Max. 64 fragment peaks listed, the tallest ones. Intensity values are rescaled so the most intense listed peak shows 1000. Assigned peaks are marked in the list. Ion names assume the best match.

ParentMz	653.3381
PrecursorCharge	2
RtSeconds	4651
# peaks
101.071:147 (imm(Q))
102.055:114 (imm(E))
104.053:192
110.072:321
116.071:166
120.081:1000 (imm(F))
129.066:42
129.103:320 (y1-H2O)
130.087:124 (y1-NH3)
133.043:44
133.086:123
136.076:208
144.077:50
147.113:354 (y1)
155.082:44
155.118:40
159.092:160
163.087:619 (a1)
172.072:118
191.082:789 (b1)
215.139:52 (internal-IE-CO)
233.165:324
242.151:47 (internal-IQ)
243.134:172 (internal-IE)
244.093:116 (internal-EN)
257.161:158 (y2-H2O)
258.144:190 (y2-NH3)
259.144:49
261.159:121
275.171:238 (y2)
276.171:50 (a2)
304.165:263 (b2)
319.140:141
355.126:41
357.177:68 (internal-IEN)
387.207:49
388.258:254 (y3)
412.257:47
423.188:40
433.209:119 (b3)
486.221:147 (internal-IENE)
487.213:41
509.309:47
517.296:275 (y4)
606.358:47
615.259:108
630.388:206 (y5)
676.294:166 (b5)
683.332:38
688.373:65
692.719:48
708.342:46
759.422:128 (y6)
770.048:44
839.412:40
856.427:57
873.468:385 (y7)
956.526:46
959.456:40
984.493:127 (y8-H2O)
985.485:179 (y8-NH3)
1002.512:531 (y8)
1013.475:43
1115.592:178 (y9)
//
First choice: [Carbamyl]-FIENELEIQK - confident, 99%
Chemical formula: C58H92N14O20
Precursor error: +0.3 ppm
Explained intensity: 71%
Order not fixed by the main ion series: none

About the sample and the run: organism=Homo sapiens. Experimental condition: strain: U2OS; treatment: untreated; time: 0 h; extract: His10-SUMO-2 conjugate purification (denaturing). Protease used: trypsin. The data were collected using HCD fragmentation.